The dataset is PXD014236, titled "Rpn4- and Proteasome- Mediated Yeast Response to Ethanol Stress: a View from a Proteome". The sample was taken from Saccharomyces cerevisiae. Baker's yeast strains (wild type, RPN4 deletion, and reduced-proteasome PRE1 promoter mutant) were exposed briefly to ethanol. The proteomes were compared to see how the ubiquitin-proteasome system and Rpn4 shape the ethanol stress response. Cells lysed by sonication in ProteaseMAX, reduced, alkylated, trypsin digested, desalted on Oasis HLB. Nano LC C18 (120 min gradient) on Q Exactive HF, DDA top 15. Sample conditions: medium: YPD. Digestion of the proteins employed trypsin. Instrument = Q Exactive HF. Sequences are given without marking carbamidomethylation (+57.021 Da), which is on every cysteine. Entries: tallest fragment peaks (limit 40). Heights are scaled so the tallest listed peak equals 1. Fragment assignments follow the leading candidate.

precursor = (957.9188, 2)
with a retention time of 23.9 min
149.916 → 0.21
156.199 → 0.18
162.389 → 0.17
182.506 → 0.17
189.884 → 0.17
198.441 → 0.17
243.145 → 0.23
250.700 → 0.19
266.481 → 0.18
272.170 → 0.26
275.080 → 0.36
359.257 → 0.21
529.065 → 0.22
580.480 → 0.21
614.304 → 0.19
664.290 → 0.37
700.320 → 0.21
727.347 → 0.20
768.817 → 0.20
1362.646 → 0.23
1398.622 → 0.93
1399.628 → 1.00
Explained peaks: y2 272.170; y5 664.290; y12 1398.622; b2 275.080; y12 iso1 1399.628
Candidate: NCNKPGHVQTDCTMPR
ID confidence: 85%
Lower-ranked matches: n/a
Mods: only the fixed ones
Chemical formula: C75H123N27O26S3
Matched intensity: 47%
Bonds covered: 4 of 15
Taxon: Saccharomyces cerevisiae
Neutral mass: 1913.823 Da
Order taken from the database: N1-C2, N3-K4, P5-D11, C12-M14, P15-R16